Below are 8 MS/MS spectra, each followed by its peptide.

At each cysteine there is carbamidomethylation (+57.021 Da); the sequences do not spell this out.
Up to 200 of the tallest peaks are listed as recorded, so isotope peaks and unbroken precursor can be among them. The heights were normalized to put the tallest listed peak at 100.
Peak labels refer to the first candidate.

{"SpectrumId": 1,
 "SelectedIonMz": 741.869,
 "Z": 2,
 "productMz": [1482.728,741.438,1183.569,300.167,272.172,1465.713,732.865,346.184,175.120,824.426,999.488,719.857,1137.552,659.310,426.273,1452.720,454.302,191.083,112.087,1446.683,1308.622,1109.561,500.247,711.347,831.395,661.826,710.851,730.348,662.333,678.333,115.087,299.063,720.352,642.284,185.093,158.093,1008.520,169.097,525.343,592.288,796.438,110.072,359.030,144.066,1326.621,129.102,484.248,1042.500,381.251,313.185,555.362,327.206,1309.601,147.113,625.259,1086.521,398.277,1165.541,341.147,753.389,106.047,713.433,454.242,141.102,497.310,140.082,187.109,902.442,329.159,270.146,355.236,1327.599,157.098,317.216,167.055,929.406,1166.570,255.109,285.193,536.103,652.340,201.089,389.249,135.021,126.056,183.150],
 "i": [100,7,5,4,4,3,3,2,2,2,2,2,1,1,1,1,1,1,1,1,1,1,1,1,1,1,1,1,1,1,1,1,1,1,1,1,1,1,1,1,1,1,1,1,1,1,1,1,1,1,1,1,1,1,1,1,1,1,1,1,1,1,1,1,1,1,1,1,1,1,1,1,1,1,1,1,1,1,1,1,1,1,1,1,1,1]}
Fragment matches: 175.120 is y1, 346.184 is y3, 659.310 is y6, 730.348 is y7, 831.395 is y8, 902.442 is y9, 999.488 is y10, 500.247 is y10(2+), 1086.521 is y11, 1183.569 is y12, 592.288 is y12(2+), 144.066 is b1, 300.167 is b2, 484.248 is b4, 652.340 is b6, 753.389 is b7, 824.426 is b8, 1008.520 is b10, 1137.552 is b11, 1308.622 is b13, 158.093 is y1-NH3, 329.159 is y3-NH3, 642.284 is y6-NH3, 661.826 is y13-NH3(2+), 272.172 is a2, 1109.561 is a11, 732.865 is p-H2O(2+), 1482.728 is p, 270.146 is internal PAT, 112.087 is imm. R-NH3, 662.333 is y13-NH3(2+) iso1
Potential peptides:
1. (+42.01)-TRPSPATAPSEGNR [fairly confident]

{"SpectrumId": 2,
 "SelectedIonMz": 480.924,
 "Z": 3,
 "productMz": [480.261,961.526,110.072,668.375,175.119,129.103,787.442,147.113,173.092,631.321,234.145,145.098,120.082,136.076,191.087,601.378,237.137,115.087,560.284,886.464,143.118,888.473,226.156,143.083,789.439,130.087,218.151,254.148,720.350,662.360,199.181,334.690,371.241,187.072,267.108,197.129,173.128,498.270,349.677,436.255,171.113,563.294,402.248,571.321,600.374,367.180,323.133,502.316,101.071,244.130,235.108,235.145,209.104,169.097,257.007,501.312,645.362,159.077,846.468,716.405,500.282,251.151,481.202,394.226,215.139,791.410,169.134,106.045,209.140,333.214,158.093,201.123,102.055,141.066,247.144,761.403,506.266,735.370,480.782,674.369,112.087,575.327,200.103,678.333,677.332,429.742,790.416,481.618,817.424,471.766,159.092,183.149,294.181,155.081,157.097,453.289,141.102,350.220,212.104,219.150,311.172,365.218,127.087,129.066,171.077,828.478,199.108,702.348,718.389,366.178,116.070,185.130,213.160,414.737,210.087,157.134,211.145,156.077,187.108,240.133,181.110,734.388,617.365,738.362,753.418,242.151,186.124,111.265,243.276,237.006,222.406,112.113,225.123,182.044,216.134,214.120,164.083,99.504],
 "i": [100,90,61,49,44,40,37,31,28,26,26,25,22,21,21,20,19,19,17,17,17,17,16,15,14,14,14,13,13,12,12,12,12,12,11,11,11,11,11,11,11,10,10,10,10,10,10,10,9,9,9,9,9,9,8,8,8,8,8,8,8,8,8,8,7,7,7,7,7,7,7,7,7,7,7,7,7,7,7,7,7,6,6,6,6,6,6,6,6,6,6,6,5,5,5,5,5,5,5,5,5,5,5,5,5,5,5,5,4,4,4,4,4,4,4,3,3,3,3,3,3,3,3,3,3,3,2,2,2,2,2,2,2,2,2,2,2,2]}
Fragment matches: 175.119 is y1, 371.241 is y3, 186.124 is y3(2+), 500.282 is y4, 571.321 is y5, 668.375 is y6, 334.690 is y6(2+), 267.108 is b2, 560.284 is b5, 631.321 is b6, 158.093 is y1-NH3, 102.055 is imm. E, 110.072 is imm. H, 112.087 is imm. R-NH3
Potential peptides:
1. HEPPVAAAPAEPVR [confident]

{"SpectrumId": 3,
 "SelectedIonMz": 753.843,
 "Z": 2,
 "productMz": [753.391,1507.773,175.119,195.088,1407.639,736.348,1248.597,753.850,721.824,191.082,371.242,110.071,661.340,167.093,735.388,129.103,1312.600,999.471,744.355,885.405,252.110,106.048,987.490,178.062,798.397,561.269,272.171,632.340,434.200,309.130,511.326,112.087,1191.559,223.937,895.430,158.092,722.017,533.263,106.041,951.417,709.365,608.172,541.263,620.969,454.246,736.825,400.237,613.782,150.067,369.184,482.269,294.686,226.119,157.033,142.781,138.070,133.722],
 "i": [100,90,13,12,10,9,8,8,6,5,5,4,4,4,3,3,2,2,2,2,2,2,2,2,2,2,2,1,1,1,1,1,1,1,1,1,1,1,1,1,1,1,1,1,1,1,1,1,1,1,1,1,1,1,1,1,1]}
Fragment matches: 434.200 is y4, 533.263 is y5, 632.340 is y6, 1312.600 is y13, 195.088 is b2, 252.110 is b3, 309.130 is b4, 987.490 is y10-CH4SO, 1248.597 is y13-CH4SO, 167.093 is a2, 110.071 is imm. H, 112.087 is imm. R-NH3
Potential peptides:
1. GHGGFNSAM(+15.99)VVSGRD [fairly confident]

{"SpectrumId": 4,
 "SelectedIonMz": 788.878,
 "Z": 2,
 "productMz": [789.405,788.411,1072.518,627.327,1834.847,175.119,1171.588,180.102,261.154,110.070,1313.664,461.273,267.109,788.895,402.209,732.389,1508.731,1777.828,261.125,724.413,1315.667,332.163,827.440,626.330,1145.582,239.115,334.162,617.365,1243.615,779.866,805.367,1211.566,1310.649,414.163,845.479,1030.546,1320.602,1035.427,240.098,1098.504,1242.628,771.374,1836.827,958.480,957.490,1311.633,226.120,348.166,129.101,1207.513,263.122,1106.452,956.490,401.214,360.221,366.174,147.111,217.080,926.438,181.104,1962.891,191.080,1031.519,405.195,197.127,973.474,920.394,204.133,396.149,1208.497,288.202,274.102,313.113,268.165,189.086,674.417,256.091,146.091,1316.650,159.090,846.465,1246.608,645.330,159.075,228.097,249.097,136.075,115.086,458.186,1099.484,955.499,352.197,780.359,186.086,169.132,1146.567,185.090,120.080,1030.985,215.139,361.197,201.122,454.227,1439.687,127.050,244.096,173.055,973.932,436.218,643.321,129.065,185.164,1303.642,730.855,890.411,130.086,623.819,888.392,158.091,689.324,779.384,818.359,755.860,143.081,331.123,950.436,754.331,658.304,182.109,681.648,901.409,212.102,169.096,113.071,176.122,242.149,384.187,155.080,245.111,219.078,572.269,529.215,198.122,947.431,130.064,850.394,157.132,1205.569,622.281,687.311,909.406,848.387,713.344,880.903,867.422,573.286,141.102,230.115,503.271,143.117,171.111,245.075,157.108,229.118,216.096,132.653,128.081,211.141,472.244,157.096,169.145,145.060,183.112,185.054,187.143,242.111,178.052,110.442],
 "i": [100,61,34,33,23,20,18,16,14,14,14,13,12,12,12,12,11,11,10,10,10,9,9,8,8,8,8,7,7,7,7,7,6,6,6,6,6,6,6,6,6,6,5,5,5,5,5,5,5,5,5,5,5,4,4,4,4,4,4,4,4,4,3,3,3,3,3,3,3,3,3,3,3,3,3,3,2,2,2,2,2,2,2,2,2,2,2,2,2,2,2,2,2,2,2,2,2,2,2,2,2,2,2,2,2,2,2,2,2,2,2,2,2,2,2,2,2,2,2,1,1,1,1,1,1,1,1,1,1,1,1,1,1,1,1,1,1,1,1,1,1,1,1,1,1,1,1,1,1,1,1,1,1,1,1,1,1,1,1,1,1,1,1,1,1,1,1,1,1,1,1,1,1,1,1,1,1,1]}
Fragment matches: 175.119 is y1, 361.197 is y2, 926.438 is y7, 1098.504 is y9, 1211.566 is y10, 1310.649 is y11, 1439.687 is y12, 267.109 is b2, 366.174 is b3, 157.108 is y1-H2O, 158.091 is y1-NH3, 909.406 is y7-NH3, 249.097 is b2-H2O, 348.166 is b3-H2O, 239.115 is a2, 779.866 is p-H2O(2+), 110.070 is imm. H, 159.090 is imm. W, 176.122 is y1 iso1
Potential peptides:
1. HEVIGDLADHEWR [confident]

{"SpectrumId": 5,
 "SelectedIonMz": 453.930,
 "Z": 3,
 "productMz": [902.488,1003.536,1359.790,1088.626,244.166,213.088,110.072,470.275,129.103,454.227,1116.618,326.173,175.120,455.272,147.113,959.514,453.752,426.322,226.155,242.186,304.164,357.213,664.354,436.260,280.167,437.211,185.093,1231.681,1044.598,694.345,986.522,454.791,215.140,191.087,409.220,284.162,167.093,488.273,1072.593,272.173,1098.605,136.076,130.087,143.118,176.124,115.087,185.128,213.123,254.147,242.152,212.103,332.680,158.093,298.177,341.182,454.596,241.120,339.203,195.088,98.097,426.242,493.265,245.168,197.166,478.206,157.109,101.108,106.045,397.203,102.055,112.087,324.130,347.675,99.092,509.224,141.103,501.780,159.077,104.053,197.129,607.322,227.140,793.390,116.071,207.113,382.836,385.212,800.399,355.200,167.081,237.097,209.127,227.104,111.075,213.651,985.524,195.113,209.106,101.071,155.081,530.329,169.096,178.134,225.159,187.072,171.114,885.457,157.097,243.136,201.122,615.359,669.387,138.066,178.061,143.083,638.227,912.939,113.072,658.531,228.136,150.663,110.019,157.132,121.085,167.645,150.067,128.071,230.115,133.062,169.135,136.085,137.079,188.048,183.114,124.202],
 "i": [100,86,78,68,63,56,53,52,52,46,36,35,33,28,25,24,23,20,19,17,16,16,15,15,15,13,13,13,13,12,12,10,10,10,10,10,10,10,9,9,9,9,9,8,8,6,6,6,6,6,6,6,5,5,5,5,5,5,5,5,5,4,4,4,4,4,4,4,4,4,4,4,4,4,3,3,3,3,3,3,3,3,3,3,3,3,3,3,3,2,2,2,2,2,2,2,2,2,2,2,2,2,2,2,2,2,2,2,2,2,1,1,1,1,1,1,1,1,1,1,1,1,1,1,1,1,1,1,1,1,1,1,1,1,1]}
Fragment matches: 147.113 is y1, 244.166 is y2, 213.651 is b3(2+), 902.488 is b7, 1003.536 is b8, 1116.618 is b9, 129.103 is y1-H2O, 130.087 is y1-NH3, 226.155 is y2-H2O, 227.140 is y2-NH3, 669.387 is b5-NH3, 885.457 is b7-NH3, 985.524 is b8-H2O, 493.265 is b8-H2O(2+), 1098.605 is b9-H2O, 1088.626 is a9, 101.108 is imm. K, 112.087 is imm. R-NH3, 136.076 is imm. Y, 137.079 is imm. Y iso1, 245.168 is y2 iso1
Potential peptides:
1. RLRPYTDTLPK [confident]

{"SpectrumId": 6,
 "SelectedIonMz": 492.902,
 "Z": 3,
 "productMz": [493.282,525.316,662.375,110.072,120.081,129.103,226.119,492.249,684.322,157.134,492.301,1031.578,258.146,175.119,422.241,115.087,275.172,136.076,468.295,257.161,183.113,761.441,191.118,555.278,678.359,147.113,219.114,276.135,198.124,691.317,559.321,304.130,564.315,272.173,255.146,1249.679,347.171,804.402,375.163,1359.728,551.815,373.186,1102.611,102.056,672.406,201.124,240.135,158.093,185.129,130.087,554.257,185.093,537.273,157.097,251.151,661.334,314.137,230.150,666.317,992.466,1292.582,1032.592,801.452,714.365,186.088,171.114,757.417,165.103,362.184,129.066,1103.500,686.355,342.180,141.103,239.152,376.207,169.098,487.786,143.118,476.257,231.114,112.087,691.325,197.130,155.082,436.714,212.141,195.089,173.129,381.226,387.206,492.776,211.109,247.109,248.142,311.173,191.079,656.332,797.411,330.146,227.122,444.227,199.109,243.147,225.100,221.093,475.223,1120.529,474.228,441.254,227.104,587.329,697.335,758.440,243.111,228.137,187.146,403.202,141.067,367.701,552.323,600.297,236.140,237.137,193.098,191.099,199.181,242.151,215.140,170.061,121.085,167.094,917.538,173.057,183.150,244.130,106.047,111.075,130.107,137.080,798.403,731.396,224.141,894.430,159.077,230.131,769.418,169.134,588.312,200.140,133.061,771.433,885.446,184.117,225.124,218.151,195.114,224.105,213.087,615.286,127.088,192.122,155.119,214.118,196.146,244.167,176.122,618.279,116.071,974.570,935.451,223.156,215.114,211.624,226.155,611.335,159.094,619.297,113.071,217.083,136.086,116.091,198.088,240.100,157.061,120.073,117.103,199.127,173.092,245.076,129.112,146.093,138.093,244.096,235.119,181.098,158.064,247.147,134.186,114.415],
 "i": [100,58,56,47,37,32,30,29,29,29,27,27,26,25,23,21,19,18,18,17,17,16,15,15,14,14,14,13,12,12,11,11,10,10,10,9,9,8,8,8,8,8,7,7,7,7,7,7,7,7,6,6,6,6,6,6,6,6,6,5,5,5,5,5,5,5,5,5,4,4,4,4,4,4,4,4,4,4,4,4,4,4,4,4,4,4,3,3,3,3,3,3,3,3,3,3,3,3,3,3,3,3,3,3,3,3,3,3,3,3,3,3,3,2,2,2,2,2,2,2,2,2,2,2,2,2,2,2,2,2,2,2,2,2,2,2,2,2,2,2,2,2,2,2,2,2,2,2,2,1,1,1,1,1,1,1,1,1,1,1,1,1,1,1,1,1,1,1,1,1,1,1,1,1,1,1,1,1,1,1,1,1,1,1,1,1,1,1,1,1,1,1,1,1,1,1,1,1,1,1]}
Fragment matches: 175.119 is y1, 554.257 is y4, 691.317 is y5, 804.402 is y6, 935.451 is y7, 992.466 is y8, 1120.529 is y9, 618.279 is y10(2+), 1292.582 is y11, 185.129 is b2, 242.151 is b3, 158.093 is y1-NH3, 1103.500 is y9-NH3, 224.141 is b3-H2O, 157.134 is a2, 102.056 is imm. E, 110.072 is imm. H, 112.087 is imm. R-NH3, 129.112 is imm. R, 136.076 is imm. Y, 111.075 is imm. H iso1, 137.080 is imm. Y iso1, 159.094 is y1-NH3 iso1, 176.122 is y1 iso1
Potential peptides:
1. AIGDQGMLHSYER [confident]

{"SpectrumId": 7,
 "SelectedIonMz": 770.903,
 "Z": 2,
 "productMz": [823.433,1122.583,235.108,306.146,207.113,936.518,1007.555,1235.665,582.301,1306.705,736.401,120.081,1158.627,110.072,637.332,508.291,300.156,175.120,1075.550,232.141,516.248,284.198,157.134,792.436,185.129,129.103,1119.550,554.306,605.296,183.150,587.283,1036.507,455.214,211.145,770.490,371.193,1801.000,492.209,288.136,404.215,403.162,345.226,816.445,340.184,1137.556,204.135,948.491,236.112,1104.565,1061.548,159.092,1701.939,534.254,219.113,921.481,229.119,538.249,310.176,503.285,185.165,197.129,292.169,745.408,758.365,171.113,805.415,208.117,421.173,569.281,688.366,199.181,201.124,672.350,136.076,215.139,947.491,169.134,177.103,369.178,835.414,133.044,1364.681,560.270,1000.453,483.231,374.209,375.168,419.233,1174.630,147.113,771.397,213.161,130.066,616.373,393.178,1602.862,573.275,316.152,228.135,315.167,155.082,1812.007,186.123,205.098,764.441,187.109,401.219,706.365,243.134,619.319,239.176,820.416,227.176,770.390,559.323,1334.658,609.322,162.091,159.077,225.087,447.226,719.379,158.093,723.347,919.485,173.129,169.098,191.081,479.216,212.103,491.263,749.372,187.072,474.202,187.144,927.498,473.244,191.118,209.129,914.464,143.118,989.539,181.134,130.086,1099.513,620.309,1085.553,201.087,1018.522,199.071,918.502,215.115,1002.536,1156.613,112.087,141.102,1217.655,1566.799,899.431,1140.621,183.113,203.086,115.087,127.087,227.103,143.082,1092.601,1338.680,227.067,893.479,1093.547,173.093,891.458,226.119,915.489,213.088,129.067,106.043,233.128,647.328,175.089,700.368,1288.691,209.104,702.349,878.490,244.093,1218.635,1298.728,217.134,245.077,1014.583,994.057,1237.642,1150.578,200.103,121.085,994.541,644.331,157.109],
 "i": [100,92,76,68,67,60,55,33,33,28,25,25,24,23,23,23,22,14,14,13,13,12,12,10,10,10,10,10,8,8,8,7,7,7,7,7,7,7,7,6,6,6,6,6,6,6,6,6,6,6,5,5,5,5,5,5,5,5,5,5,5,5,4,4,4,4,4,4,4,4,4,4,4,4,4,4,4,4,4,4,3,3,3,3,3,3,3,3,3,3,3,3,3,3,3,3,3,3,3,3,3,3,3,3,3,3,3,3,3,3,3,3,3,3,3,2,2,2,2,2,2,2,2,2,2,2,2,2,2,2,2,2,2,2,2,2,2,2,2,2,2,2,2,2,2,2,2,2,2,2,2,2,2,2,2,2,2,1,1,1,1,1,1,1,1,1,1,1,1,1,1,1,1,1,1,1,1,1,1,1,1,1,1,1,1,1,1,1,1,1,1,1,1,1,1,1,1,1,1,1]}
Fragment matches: 175.120 is y1, 232.141 is y2, 345.226 is y3, 508.291 is y4, 637.332 is y5, 736.401 is y6, 823.433 is y7, 936.518 is y8, 1007.555 is y9, 1122.583 is y10, 1235.665 is y11, 1306.705 is y12, 235.108 is b2, 306.146 is b3, 419.233 is b4, 534.254 is b5, 605.296 is b6, 805.415 is b8, 157.109 is y1-H2O, 158.093 is y1-NH3, 215.115 is y2-NH3, 491.263 is y4-NH3, 619.319 is y5-H2O, 620.309 is y5-NH3, 719.379 is y6-NH3, 918.502 is y8-H2O, 919.485 is y8-NH3, 989.539 is y9-H2O, 1104.565 is y10-H2O, 1217.655 is y11-H2O, 1218.635 is y11-NH3, 1288.691 is y12-H2O, 288.136 is b3-H2O, 401.219 is b4-H2O, 516.248 is b5-H2O, 587.283 is b6-H2O, 700.368 is b7-H2O, 207.113 is a2, 143.118 is internal LG-CO, 157.134 is internal AL-CO, 159.077 is internal DA-CO, 169.098 is internal SV-H2O, 171.113 is internal LG, 173.129 is internal LS-CO, 183.113 is internal LS-H2O, 185.129 is internal AL, 187.072 is internal DA, 187.109 is internal SV, 191.118 is internal FA-CO, 201.124 is internal LS, 219.113 is internal FA, 229.119 is internal LD, 300.156 is internal ALD, 316.152 is internal SVE, 371.193 is internal ALDA, 447.226 is internal FALD, 479.216 is internal SVEY, 112.087 is imm. R-NH3, 120.081 is imm. F, 136.076 is imm. Y, 121.085 is imm. F iso1, 208.117 is a2 iso1, 236.112 is b2 iso1
Potential peptides:
1. SFALDALSVEYLGR [confident]

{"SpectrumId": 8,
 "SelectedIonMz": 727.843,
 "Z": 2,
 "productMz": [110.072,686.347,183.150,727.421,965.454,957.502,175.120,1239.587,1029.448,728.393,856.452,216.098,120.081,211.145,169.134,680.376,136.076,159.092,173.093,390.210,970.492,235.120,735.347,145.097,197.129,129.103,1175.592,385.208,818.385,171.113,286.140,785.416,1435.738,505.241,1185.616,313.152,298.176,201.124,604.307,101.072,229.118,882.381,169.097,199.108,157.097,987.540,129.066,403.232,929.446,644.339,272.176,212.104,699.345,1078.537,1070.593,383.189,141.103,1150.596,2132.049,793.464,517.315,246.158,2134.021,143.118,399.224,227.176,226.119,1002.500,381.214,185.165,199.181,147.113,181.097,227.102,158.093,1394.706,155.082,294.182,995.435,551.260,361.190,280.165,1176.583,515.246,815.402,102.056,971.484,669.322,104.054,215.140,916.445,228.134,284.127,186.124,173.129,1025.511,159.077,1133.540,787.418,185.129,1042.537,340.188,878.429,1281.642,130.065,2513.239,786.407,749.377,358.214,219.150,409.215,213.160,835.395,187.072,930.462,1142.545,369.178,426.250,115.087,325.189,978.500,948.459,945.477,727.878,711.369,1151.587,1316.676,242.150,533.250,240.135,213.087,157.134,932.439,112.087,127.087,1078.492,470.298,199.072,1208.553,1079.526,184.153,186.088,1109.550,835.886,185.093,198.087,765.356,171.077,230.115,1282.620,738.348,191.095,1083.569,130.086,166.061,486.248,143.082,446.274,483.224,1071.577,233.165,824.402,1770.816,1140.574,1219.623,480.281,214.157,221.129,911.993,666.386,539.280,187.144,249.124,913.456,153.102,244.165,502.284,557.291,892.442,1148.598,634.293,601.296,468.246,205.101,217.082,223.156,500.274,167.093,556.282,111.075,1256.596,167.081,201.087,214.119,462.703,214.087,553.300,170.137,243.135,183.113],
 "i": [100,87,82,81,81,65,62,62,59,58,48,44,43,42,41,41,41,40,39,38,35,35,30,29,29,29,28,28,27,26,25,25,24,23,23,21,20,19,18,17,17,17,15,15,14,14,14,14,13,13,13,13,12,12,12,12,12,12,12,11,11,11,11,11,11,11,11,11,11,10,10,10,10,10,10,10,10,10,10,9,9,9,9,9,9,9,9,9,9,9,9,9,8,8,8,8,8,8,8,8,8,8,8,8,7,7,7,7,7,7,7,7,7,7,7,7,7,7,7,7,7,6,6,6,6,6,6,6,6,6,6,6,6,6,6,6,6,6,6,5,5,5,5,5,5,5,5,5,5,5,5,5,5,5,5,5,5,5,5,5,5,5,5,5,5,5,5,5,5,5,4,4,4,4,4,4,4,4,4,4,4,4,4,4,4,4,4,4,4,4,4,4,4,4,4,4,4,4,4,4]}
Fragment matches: 175.120 is y1, 246.158 is y2, 390.210 is y4, 505.241 is y5, 604.307 is y6, 735.347 is y7, 882.381 is y8, 1029.448 is y9, 1142.545 is y10, 1239.587 is y11, 216.098 is b2, 313.152 is b3, 158.093 is y1-NH3, 818.385 is y8-CH4SO, 965.454 is y9-CH4SO, 1078.537 is y10-CH4SO, 1175.592 is y11-CH4SO, 198.087 is b2-H2O, 199.072 is b2-NH3, 556.282 is b5-NH3, 932.439 is b8-H2O, 325.189 is internal NPI, 358.214 is internal PIF, 104.054 is imm. M, 112.087 is imm. R-NH3, 120.081 is imm. F
Potential peptides:
1. TNPIFM(+15.99)MVDSGAR [fairly confident]

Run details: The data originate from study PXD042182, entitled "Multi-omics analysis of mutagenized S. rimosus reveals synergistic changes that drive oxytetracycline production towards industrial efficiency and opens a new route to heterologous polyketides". The sample is from Streptomyces rimosus subsp. rimosus. The sample was digested using trypsin. Instrument: Q Exactive HF. These are deconvoluted peaks, so an ion of higher charge, the precursor included, can appear at its 1+ m/z.